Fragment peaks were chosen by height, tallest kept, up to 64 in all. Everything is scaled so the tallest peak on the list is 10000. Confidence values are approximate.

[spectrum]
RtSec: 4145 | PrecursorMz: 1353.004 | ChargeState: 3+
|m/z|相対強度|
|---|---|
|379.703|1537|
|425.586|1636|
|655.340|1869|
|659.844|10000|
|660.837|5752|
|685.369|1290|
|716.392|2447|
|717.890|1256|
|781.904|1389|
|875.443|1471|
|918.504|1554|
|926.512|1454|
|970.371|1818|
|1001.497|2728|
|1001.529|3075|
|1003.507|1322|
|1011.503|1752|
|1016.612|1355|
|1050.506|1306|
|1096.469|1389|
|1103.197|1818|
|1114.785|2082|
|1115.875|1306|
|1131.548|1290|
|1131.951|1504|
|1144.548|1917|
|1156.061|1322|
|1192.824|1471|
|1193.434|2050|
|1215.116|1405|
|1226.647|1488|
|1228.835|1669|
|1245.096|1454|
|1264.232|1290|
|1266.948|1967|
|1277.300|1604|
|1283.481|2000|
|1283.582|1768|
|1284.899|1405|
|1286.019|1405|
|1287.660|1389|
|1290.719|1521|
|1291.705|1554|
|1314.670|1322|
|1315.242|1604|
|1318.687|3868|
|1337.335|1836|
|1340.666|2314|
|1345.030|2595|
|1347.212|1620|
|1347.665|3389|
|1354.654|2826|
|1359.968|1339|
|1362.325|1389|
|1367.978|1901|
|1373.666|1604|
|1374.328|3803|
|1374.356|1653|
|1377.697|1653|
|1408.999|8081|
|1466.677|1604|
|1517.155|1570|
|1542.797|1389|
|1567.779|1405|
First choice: LDLTLEIQTVGEQENGDEAPGVWMIPTSDPAANLHPAK (60%)
Precursor neutral mass: 4055.990 Da
Fragment matches:
m/z 918.504: y9
m/z 1318.687: y13
m/z 659.844: y13^2+
m/z 716.392: y14^2+ +I
m/z 781.904: y15^2+ +M
m/z 1001.529: y19^2+
m/z 685.369: b6
m/z 926.512: b8 +IQ

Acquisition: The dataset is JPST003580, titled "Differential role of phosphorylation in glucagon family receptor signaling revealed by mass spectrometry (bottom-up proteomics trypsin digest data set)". Sampled organism(s): Homo sapiens. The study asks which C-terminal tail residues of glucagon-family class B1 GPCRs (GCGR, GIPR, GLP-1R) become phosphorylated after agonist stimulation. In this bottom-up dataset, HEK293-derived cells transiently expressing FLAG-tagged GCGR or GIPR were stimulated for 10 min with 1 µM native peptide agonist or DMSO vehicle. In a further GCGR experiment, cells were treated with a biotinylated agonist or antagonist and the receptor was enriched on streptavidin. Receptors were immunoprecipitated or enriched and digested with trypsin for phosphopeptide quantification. The sample: strain: FreeStyle 293-F; material: cells; treatment: biotinylated GCGR agonist; dose: 1 µM; time: 10 min. Digest: trypsin.